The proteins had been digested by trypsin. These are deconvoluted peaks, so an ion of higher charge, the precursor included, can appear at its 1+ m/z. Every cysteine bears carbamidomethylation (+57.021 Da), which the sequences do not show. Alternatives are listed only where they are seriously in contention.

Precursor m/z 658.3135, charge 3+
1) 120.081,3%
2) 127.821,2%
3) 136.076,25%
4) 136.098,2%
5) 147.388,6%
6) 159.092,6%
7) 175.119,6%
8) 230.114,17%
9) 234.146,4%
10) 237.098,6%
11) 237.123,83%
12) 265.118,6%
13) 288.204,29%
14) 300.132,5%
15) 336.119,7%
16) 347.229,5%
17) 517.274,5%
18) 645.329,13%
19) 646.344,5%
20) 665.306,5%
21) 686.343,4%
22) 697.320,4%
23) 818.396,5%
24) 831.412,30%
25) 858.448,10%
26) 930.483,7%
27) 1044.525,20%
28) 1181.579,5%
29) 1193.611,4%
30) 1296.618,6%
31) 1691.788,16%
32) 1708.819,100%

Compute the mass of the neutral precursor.
It is 1971.919 Da, since (m/z − 1.00728) × 3 gives that value.

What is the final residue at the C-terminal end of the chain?
That is arginine (R).

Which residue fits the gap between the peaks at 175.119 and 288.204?
For a gap of 113.085, the match is leucine or isoleucine (L/I), with residue mass 113.084.

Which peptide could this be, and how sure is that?
TYGNQIDHNVWQNDLR
Confidence: very strong, 99%

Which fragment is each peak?
| m/z | ion |
|---|---|
| 175.119 | y1 |
| 288.204 | y2 |
| 517.274 | y4 |
| 645.329 | y5 |
| 831.412 | y6 |
| 930.483 | y7 |
| 1044.525 | y8 |
| 1181.579 | y9 |
| 1296.618 | y10 |
| 1708.819 | y14 |
| 265.118 | b2 |
| 1691.788 | y14-NH3 |
| 237.123 | a2 |
| 300.132 | internal GNQ |
| 136.076 | immonium Y |
| 159.092 | immonium W |

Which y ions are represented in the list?
y1, y2, y4, y5, y6, y7, y8, y9, y10 and y14.

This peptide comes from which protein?
Protein abnormal spindle (LOC113492036, A0A7E5VA12, Trichoplusia ni), residues 482 to 497.